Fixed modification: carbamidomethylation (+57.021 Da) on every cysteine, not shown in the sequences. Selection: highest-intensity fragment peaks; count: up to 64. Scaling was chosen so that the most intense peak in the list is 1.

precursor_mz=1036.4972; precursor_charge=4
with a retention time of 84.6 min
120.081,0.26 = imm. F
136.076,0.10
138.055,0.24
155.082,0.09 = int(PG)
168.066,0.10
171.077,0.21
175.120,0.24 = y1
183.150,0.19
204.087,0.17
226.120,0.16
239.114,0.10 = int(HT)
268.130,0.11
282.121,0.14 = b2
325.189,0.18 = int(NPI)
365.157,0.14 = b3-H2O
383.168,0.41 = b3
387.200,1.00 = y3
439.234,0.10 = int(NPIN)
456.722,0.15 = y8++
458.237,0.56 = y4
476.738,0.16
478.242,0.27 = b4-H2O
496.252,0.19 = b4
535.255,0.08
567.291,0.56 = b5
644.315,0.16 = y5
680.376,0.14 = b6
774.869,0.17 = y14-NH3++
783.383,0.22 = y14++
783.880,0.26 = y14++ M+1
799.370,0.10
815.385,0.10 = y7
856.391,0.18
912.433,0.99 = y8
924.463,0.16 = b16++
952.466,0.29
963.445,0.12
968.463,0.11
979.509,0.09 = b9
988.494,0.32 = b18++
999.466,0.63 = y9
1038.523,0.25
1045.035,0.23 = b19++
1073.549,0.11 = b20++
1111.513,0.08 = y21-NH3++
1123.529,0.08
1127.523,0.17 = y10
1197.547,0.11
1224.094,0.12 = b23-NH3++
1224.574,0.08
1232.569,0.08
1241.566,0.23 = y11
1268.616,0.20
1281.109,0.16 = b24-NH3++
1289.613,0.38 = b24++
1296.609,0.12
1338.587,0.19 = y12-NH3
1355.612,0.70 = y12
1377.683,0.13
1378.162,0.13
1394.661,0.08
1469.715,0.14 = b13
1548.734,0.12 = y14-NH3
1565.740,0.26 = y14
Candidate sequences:
1. [Carbamyl]-THTIAINNANTFQHQLGALGCSANPINNQSPGNWAPDR - favoured
Precursor neutral mass: 4141.960 Da

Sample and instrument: The proteins had been digested by trypsin. The instrument in this experiment was LTQ Orbitrap Velos.